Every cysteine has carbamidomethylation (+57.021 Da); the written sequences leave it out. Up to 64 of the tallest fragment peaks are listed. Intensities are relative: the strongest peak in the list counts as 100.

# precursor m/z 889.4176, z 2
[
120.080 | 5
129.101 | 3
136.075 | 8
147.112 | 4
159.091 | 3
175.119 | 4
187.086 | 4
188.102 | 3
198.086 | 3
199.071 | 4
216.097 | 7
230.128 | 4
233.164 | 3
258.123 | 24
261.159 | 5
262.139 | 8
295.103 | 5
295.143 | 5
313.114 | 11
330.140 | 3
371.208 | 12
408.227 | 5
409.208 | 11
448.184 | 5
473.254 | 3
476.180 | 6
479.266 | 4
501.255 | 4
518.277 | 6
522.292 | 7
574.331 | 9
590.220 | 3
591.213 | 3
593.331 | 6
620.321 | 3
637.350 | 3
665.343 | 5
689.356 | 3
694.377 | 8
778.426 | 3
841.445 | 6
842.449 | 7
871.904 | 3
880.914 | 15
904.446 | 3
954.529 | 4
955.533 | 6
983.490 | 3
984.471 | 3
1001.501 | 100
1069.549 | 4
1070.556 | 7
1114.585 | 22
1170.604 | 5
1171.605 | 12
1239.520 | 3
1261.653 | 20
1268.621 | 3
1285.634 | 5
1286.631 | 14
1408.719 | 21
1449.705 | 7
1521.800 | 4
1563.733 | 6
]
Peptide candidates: {"QSNYDTDLFTALFDK": "99%"}
PTMs: none; Error: +0.0 ppm; Cleavages seen: 13 of 14; Protein: Alanine--tRNA ligase (TGME49_219540, S8EMZ1); Position in protein: 517-531; Species: Toxoplasma gondii; Measured neutral mass: 1776.821 Da
Annotated peaks:
147.112  y_1
262.139  y_2
409.208  y_3
522.292  y_4
593.331  y_5
694.377  y_6
841.445  y_7
954.529  y_8
1069.549  y_9
1170.604  y_10
1285.634  y_11
216.097  b_2
330.140  b_3
129.101  y_1-H2O
198.086  b_2-H2O
199.071  b_2-NH3
313.114  b_3-NH3
476.180  b_4-NH3
590.220  b_5-H2O
1239.520  b_11-NH3
188.102  a_2
880.914  p-NH3 2+
120.080  imm(F)
136.075  imm(Y)
Likely co-fragmented peptide: AWIFFLPSQDANTIR [z=2] - y_1 175.119, b_2 258.123, b_3 371.208, b_4 518.277, y_5 574.331, b_5 665.343, y_6 689.356, b_6 778.426, y_8 904.446, y_9 1001.501, y_10 1114.585, y_11 1261.653, y_12 1408.719, y_13 1521.800

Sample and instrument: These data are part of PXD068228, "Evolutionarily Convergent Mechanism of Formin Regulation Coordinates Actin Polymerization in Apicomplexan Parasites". Source organism: Toxoplasma gondii ME49. Experimental condition: strain: ME49; extract: in-gel tryptic digest. Proteins were digested with trypsin. Instrument for these spectra: Orbitrap Eclipse.